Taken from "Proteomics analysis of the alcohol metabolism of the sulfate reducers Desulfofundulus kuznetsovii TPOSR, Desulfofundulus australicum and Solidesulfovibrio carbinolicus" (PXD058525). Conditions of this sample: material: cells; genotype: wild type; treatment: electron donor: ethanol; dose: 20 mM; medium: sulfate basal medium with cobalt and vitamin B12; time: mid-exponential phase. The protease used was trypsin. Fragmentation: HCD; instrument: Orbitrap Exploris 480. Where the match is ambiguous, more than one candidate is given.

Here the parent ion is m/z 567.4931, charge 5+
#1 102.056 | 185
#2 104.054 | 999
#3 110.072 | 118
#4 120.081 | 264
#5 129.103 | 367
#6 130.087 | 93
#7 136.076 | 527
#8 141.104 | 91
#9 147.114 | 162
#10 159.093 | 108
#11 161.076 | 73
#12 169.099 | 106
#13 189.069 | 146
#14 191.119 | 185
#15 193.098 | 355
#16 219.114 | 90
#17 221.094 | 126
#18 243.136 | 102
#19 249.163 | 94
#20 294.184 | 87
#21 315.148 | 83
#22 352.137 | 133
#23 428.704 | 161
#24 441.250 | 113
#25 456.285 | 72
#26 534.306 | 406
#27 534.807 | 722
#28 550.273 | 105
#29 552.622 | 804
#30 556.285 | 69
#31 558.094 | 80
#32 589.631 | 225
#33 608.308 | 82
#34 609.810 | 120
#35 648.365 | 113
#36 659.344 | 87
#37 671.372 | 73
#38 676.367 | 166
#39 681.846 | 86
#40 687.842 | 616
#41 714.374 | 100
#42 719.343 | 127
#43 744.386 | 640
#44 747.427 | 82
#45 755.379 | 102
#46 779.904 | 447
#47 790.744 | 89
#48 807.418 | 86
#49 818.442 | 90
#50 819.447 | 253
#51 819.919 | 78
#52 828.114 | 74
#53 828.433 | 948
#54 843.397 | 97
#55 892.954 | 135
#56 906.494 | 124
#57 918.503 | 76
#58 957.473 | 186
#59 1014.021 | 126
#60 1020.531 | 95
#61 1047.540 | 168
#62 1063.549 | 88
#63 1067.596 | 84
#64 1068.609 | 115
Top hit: MGYIDKVLEEPALGARPHHYDFFK
Certainty: confident, 99%
Modified residues: none | Elemental formula: C132H193N33O35S | Cleavages seen: 17 of 23 | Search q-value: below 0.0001 | Source protein: Acetyl-coenzyme A carboxylase carboxyl transferase subunits beta/alpha (C3Y92_14705, A0A4P6HMF1) | Position in protein: 285-308
Peak labels:
m/z 102.056: Imm-E
m/z 104.054: Imm-M
m/z 110.072: Imm-H
m/z 120.081: Imm-F
m/z 129.103: y(1)-H2O
m/z 130.087: y(1)-NH3
m/z 136.076: Imm-Y
m/z 141.104: int. PA-CO
m/z 147.114: y(1)
m/z 161.076: a(2)
m/z 169.099: int. PA
m/z 189.069: b(2)
m/z 193.098: int. GY-CO
m/z 221.094: int. GY
m/z 243.136: int. LE
m/z 294.184: y(2)
m/z 352.137: b(3)
m/z 428.704: y(6) 2+
m/z 441.250: y(3)
m/z 456.285: int. IDKV
m/z 552.622: y(14) 3+
m/z 556.285: y(4)
m/z 659.344: y(10) 2+
m/z 687.842: y(11) 2+
m/z 719.343: y(5)
m/z 744.386: y(12) 2+
m/z 779.904: y(13) 2+
m/z 807.418: b(7)
m/z 819.919: y(14)-NH3 2+
m/z 828.114: y(21) 3+
m/z 828.433: y(14) 2+
m/z 892.954: y(15) 2+
m/z 957.473: y(16) 2+
m/z 1014.021: y(17) 2+
m/z 1063.549: y(18) 2+